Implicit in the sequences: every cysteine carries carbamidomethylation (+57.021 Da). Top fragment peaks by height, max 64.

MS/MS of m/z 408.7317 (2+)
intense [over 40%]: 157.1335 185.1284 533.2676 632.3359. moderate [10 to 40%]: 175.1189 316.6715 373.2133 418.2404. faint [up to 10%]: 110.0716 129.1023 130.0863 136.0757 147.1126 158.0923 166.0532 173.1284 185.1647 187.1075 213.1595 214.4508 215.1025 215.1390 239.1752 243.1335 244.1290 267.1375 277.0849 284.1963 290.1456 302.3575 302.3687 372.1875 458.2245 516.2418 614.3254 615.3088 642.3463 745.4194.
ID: ALVDKDR
Assignment confidence: 99%
Chemical formula: C34H61N11O12 | Calculated monoisotopic mass: 815.4501 Da | Mass error: -1.6 ppm | Bond coverage: 6 of 6 | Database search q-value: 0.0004
Labelled peaks: 175.1189 y1 +R | 290.1456 y2 +D | 418.2404 y3 +K | 533.2676 y4 +D | 267.1375 y4²⁺ | 632.3359 y5 +V | 316.6715 y5²⁺ | 745.4194 y6 +L | 373.2133 y6²⁺ | 185.1284 b2 +AL | 284.1963 b3 +V | 642.3463 b6 +DKD | 158.0923 y1-NH3 | 516.2418 y4-NH3 | 614.3254 y5-H2O | 615.3088 y5-NH3 | 157.1335 a2 | 185.1647 LV-CO internal | 187.1075 VD-CO internal | 213.1595 LV internal | 215.1025 VD internal | 244.1290 DK internal | 458.2245 VDKD internal

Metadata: This one is from Legionella pneumophila. The study asks how transmembrane-domain effectors of Legionella pneumophila are secreted by the type IVb (Dot/Icm) secretion system. Bacterial crude membranes were separated on a sucrose density gradient into 12 fractions, and fractions were analysed by in-gel digestion and LC-MS/MS to profile effector localisation. Some inner membrane samples were urea-extracted before analysis. Proteolysis was carried out with trypsin. Instrument: Q Exactive; fragmentation: HCD.